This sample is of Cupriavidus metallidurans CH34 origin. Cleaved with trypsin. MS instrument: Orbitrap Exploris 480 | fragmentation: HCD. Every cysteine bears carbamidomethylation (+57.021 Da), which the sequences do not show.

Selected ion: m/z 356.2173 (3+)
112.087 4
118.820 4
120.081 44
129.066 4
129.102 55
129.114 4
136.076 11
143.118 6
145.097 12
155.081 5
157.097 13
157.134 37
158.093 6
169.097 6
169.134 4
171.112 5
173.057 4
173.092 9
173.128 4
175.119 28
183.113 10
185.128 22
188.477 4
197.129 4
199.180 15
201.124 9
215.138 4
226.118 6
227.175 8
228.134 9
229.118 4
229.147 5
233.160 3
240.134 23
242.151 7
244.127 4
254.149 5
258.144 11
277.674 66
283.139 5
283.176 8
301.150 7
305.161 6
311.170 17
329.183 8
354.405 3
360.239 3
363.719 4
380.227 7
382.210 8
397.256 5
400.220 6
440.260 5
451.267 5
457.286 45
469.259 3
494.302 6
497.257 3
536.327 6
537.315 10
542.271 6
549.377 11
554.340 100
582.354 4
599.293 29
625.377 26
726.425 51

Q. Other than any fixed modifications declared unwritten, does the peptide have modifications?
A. No, there is none to report.

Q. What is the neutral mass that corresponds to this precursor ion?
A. Multiplying (m/z − 1.00728) by 3 gives a neutral mass of 1065.630 Da.

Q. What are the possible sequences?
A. {"IAGVTAPPGKR": 0.99}

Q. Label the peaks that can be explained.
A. 175.12 y(1), 360.24 y(3), 457.29 y(4), 229.15 y(4)^2, 554.34 y(5), 277.67 y(5)^2, 625.38 y(6), 726.43 y(7), 363.72 y(7)^2, 185.13 b(2), 242.15 b(3), 158.09 y(1)-NH3, 440.26 y(4)-NH3, 537.32 y(5)-NH3, 157.13 a(2), 129.07 int AG, 129.10 int GV-CO, 145.10 int TA-CO, 155.08 int PG, 157.10 int GV, 169.10 int AP, 173.09 int TA, 173.13 int VT-CO, 183.11 int VT-H2O, 201.12 int VT, 228.13 int AGV, 240.13 int GVT-H2O, 258.14 int GVT, 283.18 int PGK, 329.18 int AGVT, 380.23 int PPGK, 112.09 Imm-R-NH3, 129.11 Imm-R